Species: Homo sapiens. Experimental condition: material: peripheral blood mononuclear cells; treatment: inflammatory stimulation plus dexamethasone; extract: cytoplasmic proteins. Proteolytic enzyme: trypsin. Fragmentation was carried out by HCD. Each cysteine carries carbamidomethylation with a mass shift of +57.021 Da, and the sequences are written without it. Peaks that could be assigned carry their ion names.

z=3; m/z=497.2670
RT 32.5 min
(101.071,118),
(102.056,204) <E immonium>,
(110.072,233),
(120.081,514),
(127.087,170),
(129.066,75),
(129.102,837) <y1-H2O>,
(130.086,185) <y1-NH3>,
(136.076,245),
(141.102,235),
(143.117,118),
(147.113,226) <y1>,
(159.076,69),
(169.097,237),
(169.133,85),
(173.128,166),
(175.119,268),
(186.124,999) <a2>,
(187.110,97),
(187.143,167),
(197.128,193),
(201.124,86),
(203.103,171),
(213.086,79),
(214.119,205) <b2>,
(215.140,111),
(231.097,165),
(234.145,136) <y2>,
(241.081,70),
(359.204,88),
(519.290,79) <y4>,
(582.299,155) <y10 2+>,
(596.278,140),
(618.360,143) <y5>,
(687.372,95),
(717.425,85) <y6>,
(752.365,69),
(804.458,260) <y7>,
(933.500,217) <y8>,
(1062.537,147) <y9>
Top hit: NVLTEESVVRESK - confident, 99%
Elemental formula: C62H108N18O24 | Bonds covered: 10 of 12 | Species: Homo sapiens | Precursor neutral mass: 1488.779 Da | Order not shown by the fragments: N1-V2, R10-E11